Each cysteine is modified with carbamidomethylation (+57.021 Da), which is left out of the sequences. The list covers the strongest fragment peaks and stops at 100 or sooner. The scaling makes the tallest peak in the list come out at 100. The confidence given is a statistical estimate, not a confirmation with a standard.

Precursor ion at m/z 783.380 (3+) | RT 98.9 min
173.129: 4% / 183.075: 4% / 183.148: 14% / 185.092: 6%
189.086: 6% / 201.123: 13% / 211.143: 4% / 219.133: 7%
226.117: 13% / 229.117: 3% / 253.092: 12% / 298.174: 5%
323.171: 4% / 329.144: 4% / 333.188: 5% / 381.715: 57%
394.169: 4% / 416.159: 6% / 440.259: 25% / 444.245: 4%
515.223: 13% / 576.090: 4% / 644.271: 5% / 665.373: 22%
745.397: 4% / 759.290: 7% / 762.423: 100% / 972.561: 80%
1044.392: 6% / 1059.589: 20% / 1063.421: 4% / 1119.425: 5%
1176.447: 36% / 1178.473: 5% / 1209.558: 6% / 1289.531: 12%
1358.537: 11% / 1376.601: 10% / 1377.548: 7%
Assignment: HDYVEDSSEGGLSPLPPQPPAR
Confidence: very high
Chemical formula: C102H154N28O36; Calculated mass: 2347.1081 Da; Intensity explained: 88%; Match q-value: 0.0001; Observed mass: 2347.118 Da
Matched peaks:
  440.259 y4+
  665.373 y6+ +PQ
  333.188 y6++
  762.423 y7+ +P
  381.715 y7++
  972.561 y9+ +PL
  1059.589 y10+ +S
  253.092 b2+ +HD
  416.159 b3+ +Y
  515.223 b4+ +V
  644.271 b5+ +E
  759.290 b6+ +D
  1119.425 b10+
  1176.447 b11+ +G
  1289.531 b12+ +L
  745.397 y7-NH3+
  1044.392 b9-H2O+
  1358.537 b13-H2O+
  173.129 int. LS-CO
  183.148 int. PL-CO
  185.092 int. SP
  201.123 int. LS
  211.143 int. PL
  226.117 int. PQ
  229.117 int. VE
  298.174 int. LSP
  323.171 int. PPQ

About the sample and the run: The study's record names Macaca mulatta and Rattus norvegicus. Conditions of this sample: material: dorsolateral prefrontal cortex; time: 7 years of age; age group: young; extract: heat-stable fraction, total lysate (unenriched). The sample was digested using trypsin. Measurements were performed with Q Exactive as the instrument.